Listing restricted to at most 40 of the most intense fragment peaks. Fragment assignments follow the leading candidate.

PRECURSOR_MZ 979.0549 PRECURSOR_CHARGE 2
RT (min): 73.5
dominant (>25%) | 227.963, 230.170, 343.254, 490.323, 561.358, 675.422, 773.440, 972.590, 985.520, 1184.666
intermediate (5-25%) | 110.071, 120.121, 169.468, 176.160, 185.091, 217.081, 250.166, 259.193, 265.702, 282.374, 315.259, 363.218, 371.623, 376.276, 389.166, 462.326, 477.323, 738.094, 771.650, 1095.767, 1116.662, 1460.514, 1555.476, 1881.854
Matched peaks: {"376.276": "y1", "477.323": "y2", "675.422": "y4", "972.590": "y7", "1184.666": "y9", "343.254": "b1", "490.323": "b2", "561.358": "b3", "773.440": "b5", "985.520": "b7", "315.259": "a1", "462.326": "a2", "185.091": "internal PS", "230.170": "tag ion"}
Proposed peptides: {"(+229.16)-LFAPDPDPSLPTTK(+229.16)": "99%"}
Mods: a TMT 6/10/11-plex tag on the N-terminus and a TMT 6/10/11-plex tag on K14
Formula: C85[13C]8H147N17[15N]2O26
Precursor error: -1.1 ppm
Matched intensity: 72%
Bond coverage: 8 of 13
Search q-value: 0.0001
Precursor neutral mass: 1956.095 Da

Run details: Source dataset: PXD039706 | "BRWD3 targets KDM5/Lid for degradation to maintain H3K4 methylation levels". Origin (species): Drosophila melanogaster. Sample details: material: embryos; time: 18-24 h after egg laying; extract: anti-HA immunoprecipitation; mixed conditions: BRWD3-HA IP and Oregon-R control IP, 3 replicates each. The proteins underwent trypsin digestion. The measurements used Orbitrap Fusion as the mass spectrometer and HCD for fragmentation.